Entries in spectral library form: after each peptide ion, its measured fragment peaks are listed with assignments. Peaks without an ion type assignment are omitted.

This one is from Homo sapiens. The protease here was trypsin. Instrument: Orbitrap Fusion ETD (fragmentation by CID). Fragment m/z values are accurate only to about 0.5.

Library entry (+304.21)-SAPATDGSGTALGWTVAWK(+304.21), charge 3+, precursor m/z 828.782
451.32 62 y1
452.32 11 y1 13C
463.35 22 b2
637.43 100 y2
638.42 30 y2 13C
667.45 23 b12++
695.80 25 b13++
708.49 53 y3
709.37 31 y3 13C
788.86 31 b14++
807.49 34 y4
808.53 18 y4 13C
819.93 23 y13++
879.96 82 b16-H2O++
908.50 25 y5
924.47 89 b17++
1017.50 22 b18++
1094.70 11 y6
1151.71 16 y7
1152.67 11 y7 13C
Est. probability: 99%